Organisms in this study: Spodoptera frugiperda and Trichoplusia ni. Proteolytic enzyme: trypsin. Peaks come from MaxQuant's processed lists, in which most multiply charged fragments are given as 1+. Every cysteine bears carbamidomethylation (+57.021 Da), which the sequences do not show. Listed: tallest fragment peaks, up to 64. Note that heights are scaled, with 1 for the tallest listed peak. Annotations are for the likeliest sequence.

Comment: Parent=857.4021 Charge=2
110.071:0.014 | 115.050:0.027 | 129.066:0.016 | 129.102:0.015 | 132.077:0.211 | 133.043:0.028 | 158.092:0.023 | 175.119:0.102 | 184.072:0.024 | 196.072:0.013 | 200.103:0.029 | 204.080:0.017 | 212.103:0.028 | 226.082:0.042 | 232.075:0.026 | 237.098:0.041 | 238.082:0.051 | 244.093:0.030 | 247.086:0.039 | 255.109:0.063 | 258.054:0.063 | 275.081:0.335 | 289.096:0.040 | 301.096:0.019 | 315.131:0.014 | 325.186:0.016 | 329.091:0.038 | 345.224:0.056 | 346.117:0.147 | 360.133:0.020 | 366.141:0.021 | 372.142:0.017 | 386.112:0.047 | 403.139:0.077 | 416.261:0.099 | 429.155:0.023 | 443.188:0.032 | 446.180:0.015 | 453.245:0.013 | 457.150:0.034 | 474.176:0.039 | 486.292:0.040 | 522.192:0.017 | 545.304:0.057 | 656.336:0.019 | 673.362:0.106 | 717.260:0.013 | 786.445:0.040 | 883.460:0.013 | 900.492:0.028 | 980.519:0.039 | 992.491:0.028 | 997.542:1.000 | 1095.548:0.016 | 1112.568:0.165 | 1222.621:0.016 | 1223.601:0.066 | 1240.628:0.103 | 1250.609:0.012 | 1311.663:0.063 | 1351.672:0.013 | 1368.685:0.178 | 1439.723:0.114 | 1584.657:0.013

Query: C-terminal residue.
Residue: arginine (R).

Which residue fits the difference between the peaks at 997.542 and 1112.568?
Observed 115.026, residue mass 115.027, matched to aspartate (D).

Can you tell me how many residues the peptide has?
Its length is 16 residues.

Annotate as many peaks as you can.
y1 +R = 175.119, y3 +GI = 345.224, y4 +A = 416.261, y5 +E = 545.304, y6 +Q = 673.362, y7 +I = 786.445, y8 +N = 900.492, y9 +P = 997.542, y10 +D = 1112.568, y11 +Q = 1240.628, y12 +A = 1311.663, y12++ = 656.336, y13 +G = 1368.685, y14 +A = 1439.723, b2 +NC = 275.081, b3 +A = 346.117, b4 +G = 403.139, b5 +A = 474.176, b7 +QD = 717.260, y1-NH3 = 158.092, y8-NH3 = 883.460, y9-NH3 = 980.519, y10-NH3 = 1095.548, y11-H2O = 1222.621, y11-NH3 = 1223.601, b2-NH3 = 258.054, b3-NH3 = 329.091, b4-NH3 = 386.112, b5-NH3 = 457.150, a2 = 247.086, a5 = 446.180, int(AG) = 129.066, int(AQ) = 200.103, int(CA-CO) = 204.080, int(PN) = 212.103, int(CA) = 232.075, int(QD) = 244.093, int(CAG) = 289.096, int(AQD) = 315.131, int(PNI) = 325.186, int(CAGA) = 360.133, int(PNIQ) = 453.245, immonium C(cam) = 133.043

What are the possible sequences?
NCAGAQDPNIQEAGIR - 99%

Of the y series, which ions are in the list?
y1, y3, y4, y5, y6, y7, y8, y9, y10, y11, y12, y13 and y14.

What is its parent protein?
Importin-5 (LOC118262844, A0A2H1V8C6, Spodoptera frugiperda), residues 147 to 162 (shared; other genes: 1).

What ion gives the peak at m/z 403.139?
Identity of m/z 403.139: b4 - the first 4 residues (NCAG), charge 1+.

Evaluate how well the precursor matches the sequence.
The calculated m/z is 857.4023, so the error is -0.2 ppm.